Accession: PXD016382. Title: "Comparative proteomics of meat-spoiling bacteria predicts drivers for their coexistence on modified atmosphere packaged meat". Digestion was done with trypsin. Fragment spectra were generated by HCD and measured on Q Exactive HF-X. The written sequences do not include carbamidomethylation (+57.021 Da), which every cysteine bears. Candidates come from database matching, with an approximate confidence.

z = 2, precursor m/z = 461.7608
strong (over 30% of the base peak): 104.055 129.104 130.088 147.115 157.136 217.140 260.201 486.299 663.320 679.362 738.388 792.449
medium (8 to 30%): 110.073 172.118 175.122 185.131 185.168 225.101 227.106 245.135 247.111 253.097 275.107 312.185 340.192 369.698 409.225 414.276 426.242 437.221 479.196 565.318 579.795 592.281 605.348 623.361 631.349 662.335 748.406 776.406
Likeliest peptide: ALDHPEIK
ID confidence: confident
Mods: none | Formula: C41H67N11O13 | Monoisotopic mass: 921.4920 Da | Share of listed intensity explained: 61% | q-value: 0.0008 | Termini: one end was not made by the enzyme
Annotated peaks:
mz,ion
147.115,y1
260.201,y2
486.299,y4
623.361,y5
312.185,y5 2+
738.388,y6
369.698,y6 2+
426.242,y7 2+
185.131,b2
437.221,b4
663.320,b6
776.406,b7
129.104,y1-H2O
130.088,y1-NH3
605.348,y5-H2O
157.136,a2
409.225,a4
748.406,a7
225.101,internal DH-CO
227.106,internal PE
253.097,internal DH
340.192,internal PEI
479.196,internal DHPE
110.073,immonium H